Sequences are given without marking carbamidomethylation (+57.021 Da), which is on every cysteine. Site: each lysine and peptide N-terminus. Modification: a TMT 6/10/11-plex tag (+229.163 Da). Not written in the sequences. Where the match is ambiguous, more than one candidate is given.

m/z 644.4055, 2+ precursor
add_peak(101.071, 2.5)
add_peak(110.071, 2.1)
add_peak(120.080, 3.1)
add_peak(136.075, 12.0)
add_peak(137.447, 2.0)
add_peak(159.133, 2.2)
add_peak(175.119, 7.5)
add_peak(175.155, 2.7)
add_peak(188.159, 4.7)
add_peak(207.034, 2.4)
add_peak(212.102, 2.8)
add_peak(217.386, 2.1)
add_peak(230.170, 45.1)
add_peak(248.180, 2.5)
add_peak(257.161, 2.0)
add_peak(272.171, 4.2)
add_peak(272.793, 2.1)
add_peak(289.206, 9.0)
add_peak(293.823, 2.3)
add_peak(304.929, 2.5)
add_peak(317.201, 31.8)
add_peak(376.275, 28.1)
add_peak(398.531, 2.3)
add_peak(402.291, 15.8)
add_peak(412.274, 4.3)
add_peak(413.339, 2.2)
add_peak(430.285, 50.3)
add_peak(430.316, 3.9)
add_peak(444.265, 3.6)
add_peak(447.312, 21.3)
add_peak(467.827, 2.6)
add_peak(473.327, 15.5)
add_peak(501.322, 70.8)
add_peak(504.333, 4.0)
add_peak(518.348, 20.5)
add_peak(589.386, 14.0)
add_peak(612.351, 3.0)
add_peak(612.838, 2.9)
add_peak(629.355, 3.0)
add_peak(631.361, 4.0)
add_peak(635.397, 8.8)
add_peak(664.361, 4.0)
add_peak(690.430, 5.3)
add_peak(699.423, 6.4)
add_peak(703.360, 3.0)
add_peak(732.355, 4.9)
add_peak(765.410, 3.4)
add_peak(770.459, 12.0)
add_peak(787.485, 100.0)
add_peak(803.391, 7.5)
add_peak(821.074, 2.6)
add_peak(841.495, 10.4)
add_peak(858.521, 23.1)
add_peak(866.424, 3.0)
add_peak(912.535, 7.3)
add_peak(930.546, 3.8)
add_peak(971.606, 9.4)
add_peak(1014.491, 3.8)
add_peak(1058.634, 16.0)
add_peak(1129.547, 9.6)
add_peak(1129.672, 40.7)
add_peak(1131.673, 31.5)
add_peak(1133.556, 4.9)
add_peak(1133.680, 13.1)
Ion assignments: 376.275: y1 +K | 447.312: y2 +A | 518.348: y3 +A | 589.386: y4 +A | 690.430: y5 +T | 787.485: y6 +P | 858.521: y7 +A | 971.606: y8 +L | 317.201: b1 +S | 430.285: b2 +L | 501.322: b3 +A | 699.423: b5 +PT | 770.459: b6 +A | 841.495: b7 +A | 912.535: b8 +A | 412.274: b2-H2O | 289.206: a1 | 402.291: a2 | 473.327: a3 | 635.397: precursor-H2O++ | 230.170: whole tag
Interpretation: SLAPTAAAK (prob. 0.99)
Mods: only the fixed ones | Calculated mass: 1286.7964 Da | Error: +0.1 ppm | Explained intensity: 67% | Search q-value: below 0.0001 | Protein: Inter-alpha-trypsin inhibitor heavy chain 2 (ITIH2, A0ABI7Y5K4) | Protein's organism: Felis catus | Neutral mass: 1286.796 Da

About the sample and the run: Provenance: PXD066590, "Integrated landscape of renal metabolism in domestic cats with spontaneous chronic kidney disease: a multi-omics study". Sample origin: Felis catus. Sample conditions: material: kidney cortex. The digestion used trypsin. Measured on Orbitrap Fusion Lumos.